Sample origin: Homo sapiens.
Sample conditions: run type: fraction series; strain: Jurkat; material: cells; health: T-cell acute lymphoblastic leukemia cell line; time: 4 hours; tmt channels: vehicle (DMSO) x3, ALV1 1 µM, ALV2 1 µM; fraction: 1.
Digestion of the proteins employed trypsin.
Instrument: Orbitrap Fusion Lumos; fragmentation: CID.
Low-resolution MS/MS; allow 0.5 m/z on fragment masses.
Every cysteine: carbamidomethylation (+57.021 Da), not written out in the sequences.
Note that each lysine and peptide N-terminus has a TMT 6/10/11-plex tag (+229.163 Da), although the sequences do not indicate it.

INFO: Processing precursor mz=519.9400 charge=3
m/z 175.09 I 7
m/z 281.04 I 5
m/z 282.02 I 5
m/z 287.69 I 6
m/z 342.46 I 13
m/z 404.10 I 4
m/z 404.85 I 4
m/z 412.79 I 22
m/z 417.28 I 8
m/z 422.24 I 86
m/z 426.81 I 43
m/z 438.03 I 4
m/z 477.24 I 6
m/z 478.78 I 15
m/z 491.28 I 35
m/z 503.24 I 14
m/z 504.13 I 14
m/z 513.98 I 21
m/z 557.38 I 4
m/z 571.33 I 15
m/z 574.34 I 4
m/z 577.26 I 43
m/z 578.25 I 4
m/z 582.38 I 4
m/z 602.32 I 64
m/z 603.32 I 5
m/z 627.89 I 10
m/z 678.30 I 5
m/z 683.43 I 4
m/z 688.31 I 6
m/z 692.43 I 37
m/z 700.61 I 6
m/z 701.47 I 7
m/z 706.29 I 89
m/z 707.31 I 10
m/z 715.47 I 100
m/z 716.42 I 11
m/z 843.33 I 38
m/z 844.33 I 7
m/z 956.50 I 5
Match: SWVLHECLER 99%
Modified residues: only the fixed ones
Chemical formula: C66[13C]4H109N18[15N]O19S
Precursor mass error: +0.6 ppm
Bond coverage: 8 of 9
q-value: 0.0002
Protein: NBAS subunit of NRZ tethering complex (NBAS, A2RRP1)
Position in protein: 582-591
Species: Homo sapiens
Neutral mass: 1556.798 Da
Stretches of unproven order: S1-W2
Annotation:
- 715.47: b4
- 706.29: y5
- 422.24: y6++
- 602.32: b3
- 577.26: y4
- 426.81: b5++
- 843.33: y6
- 692.43: b9++
- 491.28: b6++
- 513.98: precursor-H2O+++
- 571.33: b7++
- 478.78: y7++
- 503.24: b2
- 716.42: b4 iso1
- 627.89: b8++
- 707.31: y5 iso1
- 417.28: y3
- 175.09: y1
- 844.33: y6 iso1
- 688.31: y5-H2O
- 956.50: y7
- 603.32: b3 iso1
- 574.34: a3
- 683.43: b9-H2O++
- 578.25: y4 iso1